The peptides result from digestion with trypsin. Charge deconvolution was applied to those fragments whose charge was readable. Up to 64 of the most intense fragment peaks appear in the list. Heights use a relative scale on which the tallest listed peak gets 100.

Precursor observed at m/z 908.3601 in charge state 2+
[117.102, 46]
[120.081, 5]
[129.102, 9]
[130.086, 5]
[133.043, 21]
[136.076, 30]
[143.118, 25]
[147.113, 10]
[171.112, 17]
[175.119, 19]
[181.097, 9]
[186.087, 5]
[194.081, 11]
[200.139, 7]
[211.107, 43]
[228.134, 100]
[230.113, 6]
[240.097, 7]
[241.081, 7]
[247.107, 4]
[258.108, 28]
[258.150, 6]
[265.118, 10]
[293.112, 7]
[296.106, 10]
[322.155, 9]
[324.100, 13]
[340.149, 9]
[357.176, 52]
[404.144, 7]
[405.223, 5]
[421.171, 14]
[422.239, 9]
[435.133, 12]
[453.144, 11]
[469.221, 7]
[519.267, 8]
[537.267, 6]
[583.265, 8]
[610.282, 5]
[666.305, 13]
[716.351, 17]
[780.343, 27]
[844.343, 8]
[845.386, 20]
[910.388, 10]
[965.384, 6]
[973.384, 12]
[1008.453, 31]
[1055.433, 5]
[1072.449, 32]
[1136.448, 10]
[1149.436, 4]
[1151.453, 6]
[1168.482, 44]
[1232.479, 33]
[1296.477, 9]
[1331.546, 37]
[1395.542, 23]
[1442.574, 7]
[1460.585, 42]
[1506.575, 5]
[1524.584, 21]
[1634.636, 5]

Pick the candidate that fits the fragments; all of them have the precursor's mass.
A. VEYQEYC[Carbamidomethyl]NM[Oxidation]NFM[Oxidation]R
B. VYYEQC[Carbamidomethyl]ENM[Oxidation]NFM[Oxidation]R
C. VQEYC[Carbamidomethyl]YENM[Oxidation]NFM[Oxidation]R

The peptide is VQEYC[Carbamidomethyl]YENM[Oxidation]NFM[Oxidation]R (C). Ion matches (b and y): 6 for A, 6 for B and 10 for C.

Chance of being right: 0.99
Ions assigned:
- 228.13: b2
- 357.18: b3
- 211.11: b2-NH3
- 1232.48: y9-CH4SO
- 1072.45: y8-CH4SO
- 136.08: Y immonium
- 780.34: y6-CH4SO
- 1395.54: y10-CH4SO
- 133.04: C(cam) immonium
- 1524.58: y11-CH4SO
- 175.12: y1
- 421.17: QEY internal
- 666.31: y5-CH4SO
- 973.38: y7
- 435.13: EYC[Carbamidomethyl]-H2O internal
- 453.14: EYC[Carbamidomethyl] internal
- 1136.45: y8
- 340.15: b3-NH3
- 1296.48: y9
- 322.16: y2
- 583.27: y4
- 519.27: y4-CH4SO
- 844.34: y6
- 200.14: a2
- 469.22: y3
- 405.22: y3-CH4SO
- 120.08: F immonium